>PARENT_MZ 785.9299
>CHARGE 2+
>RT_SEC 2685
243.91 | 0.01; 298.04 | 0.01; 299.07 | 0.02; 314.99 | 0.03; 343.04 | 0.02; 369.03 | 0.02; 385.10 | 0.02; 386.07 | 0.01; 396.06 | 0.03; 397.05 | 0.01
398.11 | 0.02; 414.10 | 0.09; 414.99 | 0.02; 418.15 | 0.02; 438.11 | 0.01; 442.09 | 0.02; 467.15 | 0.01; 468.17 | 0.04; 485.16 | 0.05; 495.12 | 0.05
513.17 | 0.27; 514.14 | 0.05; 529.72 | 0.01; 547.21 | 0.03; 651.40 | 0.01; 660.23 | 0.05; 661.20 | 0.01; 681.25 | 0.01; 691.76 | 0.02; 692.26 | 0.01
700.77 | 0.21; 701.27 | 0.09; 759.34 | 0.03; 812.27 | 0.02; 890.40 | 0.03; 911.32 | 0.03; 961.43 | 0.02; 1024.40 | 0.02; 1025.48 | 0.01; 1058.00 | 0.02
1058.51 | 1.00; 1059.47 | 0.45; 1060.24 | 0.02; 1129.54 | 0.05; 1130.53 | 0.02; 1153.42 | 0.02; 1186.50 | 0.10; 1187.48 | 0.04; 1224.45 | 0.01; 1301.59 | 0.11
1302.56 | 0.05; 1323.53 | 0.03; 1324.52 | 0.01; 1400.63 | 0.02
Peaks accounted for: y4 (418.15) | y5 +E (547.21) | y6 +L (660.23) | y7 +V (759.34) | y8 +M (890.40) | y10 +PA (1058.51) | y11 +A (1129.54) | y12 +G (1186.50) | y13 +D (1301.59) | y14 +V (1400.63) | y14++ (700.77) | b4 (385.10) | b5 +G (442.09) | b6 +A (513.17) | b8 +PA (681.25) | b9 +M (812.27) | b10 +V (911.32) | b11 +L (1024.40) | b12 +E (1153.42) | b14 +AV (1323.53) | y14-H2O++ (691.76) | b6-H2O (495.12) | a5 (414.10) | a6 (485.16) | b6 iso1 (514.14) | y6 iso1 (661.20) | b11 iso1 (1025.48) | y10 iso1 (1059.47) | y11 iso1 (1130.53) | y12 iso1 (1187.48) | y13 iso1 (1302.56) | b14 iso1 (1324.52)
Peptide matches:
- AVVDGAPAMVLEAVTK [99%]
Share of listed intensity explained: 87%
Bond coverage: 11 of 15
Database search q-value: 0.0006
Measured neutral mass: 1569.845 Da

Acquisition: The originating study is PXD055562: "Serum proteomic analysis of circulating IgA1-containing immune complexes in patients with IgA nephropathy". The study asks which serum proteins travel with IgA1 in circulating immune complexes in IgA nephropathy. Serum IgA1 from patients and healthy controls was purified and separated by size exclusion chromatography into three molecular forms: immune complexes, polymeric IgA1 and monomeric IgA1. Each form was proteolytically digested and its proteome profiled by LC-MS. Sample conditions: organism: Homo sapiens; material: blood serum; extract: polymeric IgA1 fraction. enzyme=trypsin. The instrument used was LTQ Orbitrap Velos. MS2 resolution: low (0.5 m/z tolerance).